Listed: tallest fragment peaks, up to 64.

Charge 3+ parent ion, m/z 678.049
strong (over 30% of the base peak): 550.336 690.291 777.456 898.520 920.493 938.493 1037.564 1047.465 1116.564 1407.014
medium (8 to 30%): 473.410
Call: IVVKTEDLPVGTTEIVYR
Confidence in the match: uncertain
Precursor neutral mass: 2031.125 Da
Interpreted peaks:
938.49: y8
898.52: b8
1037.56: y9
550.34: y4
920.49: y8-H2O

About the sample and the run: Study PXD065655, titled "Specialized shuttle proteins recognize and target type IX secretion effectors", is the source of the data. Source organism: Flavobacterium johnsoniae. Conditions of this sample: strain: CJ1827 (streptomycin-resistant derivative of ATCC 17061); material: cell lysate; medium: Casitone Yeast Extract (CYE); extract: anti-GFP co-immunoprecipitation after DSSO cross-linking. Proteins were digested with trypsin. What were the spectra measured on? Q Exactive Plus. The software merged each recognised isotope cluster into one peak at charge 1.